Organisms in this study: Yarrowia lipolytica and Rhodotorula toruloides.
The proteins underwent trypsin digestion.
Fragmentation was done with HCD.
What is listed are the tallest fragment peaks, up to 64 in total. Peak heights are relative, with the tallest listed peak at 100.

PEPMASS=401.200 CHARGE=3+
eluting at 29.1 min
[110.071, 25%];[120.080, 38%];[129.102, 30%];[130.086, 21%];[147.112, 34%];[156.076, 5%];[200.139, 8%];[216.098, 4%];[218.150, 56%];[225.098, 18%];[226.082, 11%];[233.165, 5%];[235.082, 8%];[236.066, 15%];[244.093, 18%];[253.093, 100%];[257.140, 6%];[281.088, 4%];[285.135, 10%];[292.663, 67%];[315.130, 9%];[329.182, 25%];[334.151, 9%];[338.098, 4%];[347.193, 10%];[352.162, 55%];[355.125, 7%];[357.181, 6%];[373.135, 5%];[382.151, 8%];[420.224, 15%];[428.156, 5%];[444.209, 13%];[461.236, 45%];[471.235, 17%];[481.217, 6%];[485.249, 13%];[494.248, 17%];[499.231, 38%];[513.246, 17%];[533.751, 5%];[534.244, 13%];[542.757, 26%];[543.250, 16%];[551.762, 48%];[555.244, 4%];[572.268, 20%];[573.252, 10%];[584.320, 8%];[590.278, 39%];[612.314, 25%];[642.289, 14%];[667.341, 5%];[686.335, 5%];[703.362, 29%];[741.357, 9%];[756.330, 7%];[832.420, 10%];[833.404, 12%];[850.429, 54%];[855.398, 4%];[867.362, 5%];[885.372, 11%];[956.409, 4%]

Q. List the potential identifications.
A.
1. VDHFLENEAK (99%)

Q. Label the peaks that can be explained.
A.
mz,ion
147.112,y1+
218.150,y2+
347.193,y3+
461.236,y4+
590.278,y5+
703.362,y6+
850.429,y7+
494.248,y8++
551.762,y9++
352.162,b3+
499.231,b4+
612.314,b5+
741.357,b6+
855.398,b7+
129.102,y1-H2O+
130.086,y1-NH3+
200.139,y2-H2O+
329.182,y3-H2O+
444.209,y4-NH3+
572.268,y5-H2O+
573.252,y5-NH3+
686.335,y6-NH3+
832.420,y7-H2O+
833.404,y7-NH3+
542.757,y9-H2O++
543.250,y9-NH3++
334.151,b3-H2O+
481.217,b4-H2O+
471.235,a4+
584.320,a5+
216.098,EN-CO internal
225.098,DH-CO internal
226.082,EN-H2O internal
244.093,EN internal
253.093,DH internal
257.140,HF-CO internal
285.135,HF internal
315.130,NEA internal
355.125,ENE-H2O internal
373.135,ENE internal
513.246,DHFL internal
110.071,imm. H
120.080,imm. F

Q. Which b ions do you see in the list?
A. b3, b4, b5, b6 and b7.

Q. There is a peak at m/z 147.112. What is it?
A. It is y1+ at m/z 147.112: the last residue (K), charge 1+.

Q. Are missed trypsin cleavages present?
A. No site was missed.

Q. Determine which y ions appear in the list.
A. y1, y2, y3, y4, y5, y6, y7, y8 and y9.